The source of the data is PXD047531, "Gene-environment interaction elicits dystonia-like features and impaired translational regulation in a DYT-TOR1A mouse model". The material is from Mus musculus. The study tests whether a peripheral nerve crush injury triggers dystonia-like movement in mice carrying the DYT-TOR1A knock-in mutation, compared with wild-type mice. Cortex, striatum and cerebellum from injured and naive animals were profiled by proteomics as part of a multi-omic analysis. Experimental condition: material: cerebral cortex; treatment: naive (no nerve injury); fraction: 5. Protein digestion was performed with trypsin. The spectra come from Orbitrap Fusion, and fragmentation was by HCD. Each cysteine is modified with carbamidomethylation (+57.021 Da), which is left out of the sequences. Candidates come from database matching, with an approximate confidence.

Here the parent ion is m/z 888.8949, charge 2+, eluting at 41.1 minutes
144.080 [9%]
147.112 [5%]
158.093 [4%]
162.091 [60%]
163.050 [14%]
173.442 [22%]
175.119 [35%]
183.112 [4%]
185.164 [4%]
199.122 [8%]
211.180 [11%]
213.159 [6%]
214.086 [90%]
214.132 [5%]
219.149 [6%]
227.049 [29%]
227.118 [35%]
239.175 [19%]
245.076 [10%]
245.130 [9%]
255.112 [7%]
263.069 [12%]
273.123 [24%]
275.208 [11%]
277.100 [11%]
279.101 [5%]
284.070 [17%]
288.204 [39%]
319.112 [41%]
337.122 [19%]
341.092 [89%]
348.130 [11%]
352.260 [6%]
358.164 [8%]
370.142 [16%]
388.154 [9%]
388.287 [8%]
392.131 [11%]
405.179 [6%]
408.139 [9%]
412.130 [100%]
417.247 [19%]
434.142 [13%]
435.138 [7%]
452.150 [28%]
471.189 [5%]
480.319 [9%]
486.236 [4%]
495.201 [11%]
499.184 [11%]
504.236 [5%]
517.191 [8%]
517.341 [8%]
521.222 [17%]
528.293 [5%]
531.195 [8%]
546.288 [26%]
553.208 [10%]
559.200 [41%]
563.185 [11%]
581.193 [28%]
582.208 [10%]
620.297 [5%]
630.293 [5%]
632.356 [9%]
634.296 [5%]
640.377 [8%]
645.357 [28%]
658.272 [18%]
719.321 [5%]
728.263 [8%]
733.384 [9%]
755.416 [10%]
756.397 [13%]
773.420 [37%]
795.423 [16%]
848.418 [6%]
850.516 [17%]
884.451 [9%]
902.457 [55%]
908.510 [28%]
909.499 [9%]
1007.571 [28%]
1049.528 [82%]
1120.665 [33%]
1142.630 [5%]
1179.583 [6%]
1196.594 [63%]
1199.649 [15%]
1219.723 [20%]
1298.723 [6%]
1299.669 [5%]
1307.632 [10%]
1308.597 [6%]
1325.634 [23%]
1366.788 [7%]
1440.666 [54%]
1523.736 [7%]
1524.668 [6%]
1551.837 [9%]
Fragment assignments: {"175.119": "y1", "288.204": "y2", "417.247": "y3", "546.288": "y4", "645.357": "y5", "773.420": "y6", "902.457": "y7", "1049.528": "y8", "1196.594": "y9", "1325.634": "y10", "1440.666": "y11", "337.122": "b2", "452.150": "b3", "581.193": "b4", "728.263": "b5", "158.093": "y1-NH3", "756.397": "y6-NH3", "884.451": "y7-H2O", "1179.583": "y9-NH3", "1307.632": "y10-H2O", "1308.597": "y10-NH3", "273.123": "b2-CH4SO", "319.112": "b2-H2O", "388.154": "b3-CH4SO", "434.142": "b3-H2O", "517.191": "b4-CH4SO", "563.185": "b4-H2O", "162.091": "a1", "245.076": "int(DE)", "263.069": "int(M(ox)D)", "358.164": "int(VEE)", "405.179": "int(FEQ)"}
Peptide matches:
  (ac)-FM(ox)DEFFEQVEEIR 85%
Mods: acetylation on the N-terminus and oxidation on M2 | Chemical formula: C80H113N17O27S | Calculated monoisotopic mass: 1775.7713 Da | Error: +2.2 ppm | Cleavages seen: 11 of 12 | Observed mass: 1775.775 Da | Order taken from the database: F1-M2